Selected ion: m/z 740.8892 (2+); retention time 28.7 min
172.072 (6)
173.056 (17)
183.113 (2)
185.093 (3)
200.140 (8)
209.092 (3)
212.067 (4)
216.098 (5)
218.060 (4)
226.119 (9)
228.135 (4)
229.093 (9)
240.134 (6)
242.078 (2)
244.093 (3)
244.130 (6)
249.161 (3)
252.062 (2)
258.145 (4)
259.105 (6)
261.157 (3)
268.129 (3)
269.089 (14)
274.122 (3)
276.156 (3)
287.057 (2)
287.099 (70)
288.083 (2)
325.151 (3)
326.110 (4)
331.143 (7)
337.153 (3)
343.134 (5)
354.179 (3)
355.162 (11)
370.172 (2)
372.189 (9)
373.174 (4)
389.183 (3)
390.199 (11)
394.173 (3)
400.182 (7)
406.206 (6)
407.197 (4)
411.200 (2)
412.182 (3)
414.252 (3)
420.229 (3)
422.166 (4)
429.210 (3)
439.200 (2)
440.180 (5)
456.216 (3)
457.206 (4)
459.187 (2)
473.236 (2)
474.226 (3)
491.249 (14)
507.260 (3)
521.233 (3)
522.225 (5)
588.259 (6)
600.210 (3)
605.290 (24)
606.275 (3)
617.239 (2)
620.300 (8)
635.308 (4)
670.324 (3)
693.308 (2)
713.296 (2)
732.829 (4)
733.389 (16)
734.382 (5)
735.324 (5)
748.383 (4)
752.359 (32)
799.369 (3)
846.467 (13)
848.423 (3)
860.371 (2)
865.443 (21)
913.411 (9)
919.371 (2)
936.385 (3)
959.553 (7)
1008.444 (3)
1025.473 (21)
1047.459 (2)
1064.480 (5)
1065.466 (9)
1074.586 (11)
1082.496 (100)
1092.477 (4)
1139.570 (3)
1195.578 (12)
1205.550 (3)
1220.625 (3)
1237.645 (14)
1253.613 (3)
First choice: DKYDLIIVDSSGR - 0.99
Elemental formula: C64H105N17O23 | Monoisotopic mass: 1479.7569 Da | Precursor error: +4.7 ppm | Share of listed intensity explained: 16% | Backbone bonds with an ion: 8 of 12 | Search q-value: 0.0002 | Neutral mass: 1479.764 Da | Order not fixed by the main ion series: D1-K2, S10-R13
Explained peaks: 733.389 is y7; 1237.645 is y11; 846.467 is y8; 1074.586 is y10; 226.119 is b2-18; 620.300 is y6; 959.553 is y9; 244.130 is b2; 406.206 is y4; 522.225 is b4; 635.308 is b5; 407.197 is b3; 748.383 is b6; 521.233 is y5; 389.183 is b3-18; 1220.625 is y11-17
Probably mixed in: DGNIGC[Carbamidomethyl]LFNTNEK, 2+, precursor 741.34. Ions: 173.056 is b2; 276.156 is y2; 287.099 is b3; 390.199 is y3; 400.182 is b4; 457.206 is b5; 491.249 is y4; 605.290 is y5; 617.239 is b6; 752.359 is y6; 865.443 is y7; 1025.473 is y8; 1082.496 is y9; 1092.477 is b10; 1195.578 is y10

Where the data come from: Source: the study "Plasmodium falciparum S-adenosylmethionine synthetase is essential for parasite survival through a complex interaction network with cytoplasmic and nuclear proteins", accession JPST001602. Conditions of this sample: organism: Plasmodium falciparum; strain: NF54; extract: streptavidin pull-down of biotinylated proteins; method: nanoLC-MS/MS Orbitrap Exploris 480 DDA positive mode. The digestion used trypsin. Frag. method: HCD.